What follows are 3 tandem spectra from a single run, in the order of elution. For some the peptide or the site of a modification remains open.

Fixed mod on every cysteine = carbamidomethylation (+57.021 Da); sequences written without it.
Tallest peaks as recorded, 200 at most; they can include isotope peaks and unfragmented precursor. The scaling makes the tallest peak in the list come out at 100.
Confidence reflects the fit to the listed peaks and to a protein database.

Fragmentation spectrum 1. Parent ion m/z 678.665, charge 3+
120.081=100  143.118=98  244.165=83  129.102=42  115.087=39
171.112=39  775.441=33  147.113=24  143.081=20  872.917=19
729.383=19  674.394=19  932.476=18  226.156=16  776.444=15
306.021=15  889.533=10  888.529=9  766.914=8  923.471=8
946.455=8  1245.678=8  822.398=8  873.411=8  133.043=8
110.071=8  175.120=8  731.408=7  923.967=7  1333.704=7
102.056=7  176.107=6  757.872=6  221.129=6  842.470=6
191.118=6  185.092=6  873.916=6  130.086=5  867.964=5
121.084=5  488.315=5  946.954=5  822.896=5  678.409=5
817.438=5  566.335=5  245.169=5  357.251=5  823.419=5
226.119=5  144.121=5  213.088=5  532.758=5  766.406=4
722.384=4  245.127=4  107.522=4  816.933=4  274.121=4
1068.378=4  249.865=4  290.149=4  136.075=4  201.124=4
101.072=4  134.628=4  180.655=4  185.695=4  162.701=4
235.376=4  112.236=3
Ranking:
  AAMDNSEIAGEKK(ac)SAQWR, 0.30
  none of these, 0.70
Observed mass: 2032.973 Da
Fragment matches:
143.118 → immonium K(ac)
115.087 → a2+
143.081 → b2+
766.914 → y13++ M+1
946.455 → y16++
175.120 → y1+
102.056 → immonium E
757.872 → y13-NH3++
946.954 → y16++ M+1
817.438 → y6+
823.419 → y14++
144.121 → immonium K(ac) M+1
766.406 → y13++
245.127 → y3++
274.121 → b3+
101.072 → immonium Q

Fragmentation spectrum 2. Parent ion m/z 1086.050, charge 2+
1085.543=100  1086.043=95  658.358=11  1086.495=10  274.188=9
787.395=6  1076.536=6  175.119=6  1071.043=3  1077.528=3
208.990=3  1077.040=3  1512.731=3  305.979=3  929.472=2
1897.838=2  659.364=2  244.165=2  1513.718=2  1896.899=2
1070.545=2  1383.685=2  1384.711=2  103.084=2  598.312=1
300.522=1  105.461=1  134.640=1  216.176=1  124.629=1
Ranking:
  SPESVALIWERDEPGTEVR at M+1, 0.60
  none of these, 0.40
Observed mass: 2170.085 Da (M+1 peak)
Fragment matches:
1085.543 → parent++
1086.043 → parent++ M+1
658.358 → y6+
274.188 → y2+
787.395 → y7+
1076.536 → parent-H2O++
175.119 → y1+
1077.040 → parent-H2O++ M+1
1512.731 → b13+
659.364 → y6+ M+1
1896.899 → b17+
1383.685 → b12+

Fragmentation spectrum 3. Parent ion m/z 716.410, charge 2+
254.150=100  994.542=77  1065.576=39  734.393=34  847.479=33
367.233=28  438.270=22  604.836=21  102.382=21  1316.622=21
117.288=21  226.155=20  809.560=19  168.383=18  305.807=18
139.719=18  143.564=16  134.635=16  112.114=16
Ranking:
  (+26)-LNLAFIANLFNR, 0.40
  none of these, 0.60
Observed mass: 1430.805 Da
Fragment matches:
254.150 → b2+
994.542 → y8+
1065.576 → y9+
734.393 → y6+
847.479 → y7+
367.233 → b3+
438.270 → b4+
226.155 → a2+
112.114 → a1+

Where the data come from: Species: Homo sapiens. Experimental condition: run type: fraction series; material: kidney cortex biopsy, pooled; fraction: gel slice 11. Digest: trypsin. Acquisition instrument: Q Exactive HF.